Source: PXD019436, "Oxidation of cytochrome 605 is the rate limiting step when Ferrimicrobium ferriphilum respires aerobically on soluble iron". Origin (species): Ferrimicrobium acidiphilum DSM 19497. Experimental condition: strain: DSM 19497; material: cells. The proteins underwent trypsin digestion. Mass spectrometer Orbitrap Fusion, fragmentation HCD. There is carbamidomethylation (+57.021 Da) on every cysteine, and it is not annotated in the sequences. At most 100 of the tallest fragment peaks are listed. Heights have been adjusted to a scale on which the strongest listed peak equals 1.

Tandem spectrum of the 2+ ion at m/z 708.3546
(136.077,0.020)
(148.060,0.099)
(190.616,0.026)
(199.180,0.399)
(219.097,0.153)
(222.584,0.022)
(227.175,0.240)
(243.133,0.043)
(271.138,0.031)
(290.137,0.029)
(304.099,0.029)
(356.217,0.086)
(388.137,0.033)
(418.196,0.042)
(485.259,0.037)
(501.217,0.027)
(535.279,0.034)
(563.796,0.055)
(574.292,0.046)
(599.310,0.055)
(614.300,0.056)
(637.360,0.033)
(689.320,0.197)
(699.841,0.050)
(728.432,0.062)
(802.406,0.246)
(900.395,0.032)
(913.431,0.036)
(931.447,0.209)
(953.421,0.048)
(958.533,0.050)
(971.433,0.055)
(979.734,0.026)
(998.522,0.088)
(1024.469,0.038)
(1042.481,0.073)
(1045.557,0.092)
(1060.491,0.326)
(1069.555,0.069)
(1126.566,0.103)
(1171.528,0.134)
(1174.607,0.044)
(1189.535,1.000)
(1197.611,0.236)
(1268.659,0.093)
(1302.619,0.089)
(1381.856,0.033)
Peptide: IIEEELDRAGAAE - 99%
Modifications: none
Theoretical neutral mass: 1414.6940 Da
Explained intensity: 88%
Backbone bonds with an ion: 12 of 12
Observed mass: 1414.695 Da
Order not fixed by the main ion series: none
Interpreted peaks:
y1 148.060
a2 199.180
y2 219.097
b2 227.175
IE internal 243.133
AGAA internal 271.138
y3 290.137
b3 356.217
EEE internal 388.137
y5 418.196
b4 485.259
IEEE internal 501.217
b9^2 535.279
b10^2 563.796
y6 574.292
b11^2 599.310
b5 614.300
y7 689.320
p-17^2 699.841
y8 802.406
y9-18 913.431
y9 931.447
b8 998.522
y10-18 1042.481
y10 1060.491
b9 1069.555
b10 1126.566
y11-18 1171.528
y11 1189.535
b11 1197.611
b12 1268.659
y12 1302.619